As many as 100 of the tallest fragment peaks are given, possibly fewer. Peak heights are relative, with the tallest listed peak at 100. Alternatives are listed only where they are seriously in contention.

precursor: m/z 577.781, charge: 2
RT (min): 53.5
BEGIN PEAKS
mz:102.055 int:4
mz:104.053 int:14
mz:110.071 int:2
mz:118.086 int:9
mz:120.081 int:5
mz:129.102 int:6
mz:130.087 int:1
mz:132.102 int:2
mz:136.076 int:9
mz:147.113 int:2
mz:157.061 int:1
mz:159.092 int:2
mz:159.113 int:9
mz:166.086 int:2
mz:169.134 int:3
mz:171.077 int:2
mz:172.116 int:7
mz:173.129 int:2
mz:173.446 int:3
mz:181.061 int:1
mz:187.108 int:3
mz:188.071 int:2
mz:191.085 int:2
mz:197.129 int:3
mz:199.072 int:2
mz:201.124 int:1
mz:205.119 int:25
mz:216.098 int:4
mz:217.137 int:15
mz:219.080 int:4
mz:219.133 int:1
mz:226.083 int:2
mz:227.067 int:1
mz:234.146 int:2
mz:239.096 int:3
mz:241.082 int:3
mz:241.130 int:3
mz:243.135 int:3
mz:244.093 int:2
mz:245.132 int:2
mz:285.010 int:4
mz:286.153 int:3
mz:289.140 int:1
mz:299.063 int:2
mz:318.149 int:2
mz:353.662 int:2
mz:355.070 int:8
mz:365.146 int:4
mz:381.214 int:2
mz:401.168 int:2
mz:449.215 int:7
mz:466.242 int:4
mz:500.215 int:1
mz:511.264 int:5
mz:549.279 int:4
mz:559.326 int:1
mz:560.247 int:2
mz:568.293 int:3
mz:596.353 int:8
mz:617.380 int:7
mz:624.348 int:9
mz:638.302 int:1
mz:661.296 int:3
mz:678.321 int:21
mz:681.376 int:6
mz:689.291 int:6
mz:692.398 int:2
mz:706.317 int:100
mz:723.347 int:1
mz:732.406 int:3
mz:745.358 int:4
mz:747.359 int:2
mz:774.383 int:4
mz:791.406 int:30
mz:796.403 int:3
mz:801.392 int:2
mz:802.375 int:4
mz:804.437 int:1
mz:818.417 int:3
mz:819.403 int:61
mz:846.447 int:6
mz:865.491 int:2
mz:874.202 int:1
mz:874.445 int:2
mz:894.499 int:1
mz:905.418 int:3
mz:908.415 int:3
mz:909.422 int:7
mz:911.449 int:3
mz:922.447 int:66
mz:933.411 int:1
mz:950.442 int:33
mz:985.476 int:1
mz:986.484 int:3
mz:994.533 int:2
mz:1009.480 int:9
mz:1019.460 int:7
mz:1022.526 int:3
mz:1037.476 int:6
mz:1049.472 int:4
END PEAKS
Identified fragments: 118.086 -> y(1), 205.119 -> y(2), 286.153 -> b(2), 449.215 -> b(3), 289.140 -> b(4)++, 706.317 -> b(5), 353.662 -> b(5)++, 819.403 -> b(6), 950.442 -> b(7), 1037.476 -> b(8), 187.108 -> y(2)-H2O, 318.149 -> y(3)-H2O, 560.247 -> b(4)-NH3, 689.291 -> b(5)-NH3, 801.392 -> b(6)-H2O, 802.375 -> b(6)-NH3, 933.411 -> b(7)-NH3, 1019.460 -> b(8)-H2O, 678.321 -> a(5), 791.406 -> a(6), 922.447 -> a(7), 1009.480 -> a(8), 191.085 -> MS-CO internal, 217.137 -> LM-CO internal, 219.080 -> MS internal, 243.135 -> EL internal, 245.132 -> LM internal, 102.055 -> imm(E), 104.053 -> imm(M), 136.076 -> imm(Y)
Assignment: REYQELMSV
Assignment confidence: secure, 99%
Alternatives: -
Mods: none; Calculated monoisotopic mass: 1153.5438 Da; Intensity explained: 67%; Order taken from the database: R1-E2

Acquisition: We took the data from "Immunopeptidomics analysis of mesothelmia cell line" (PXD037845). The specimen is from Homo sapiens. No enzymatic digestion preceded the measurement of these peptides. Measured on Orbitrap Fusion.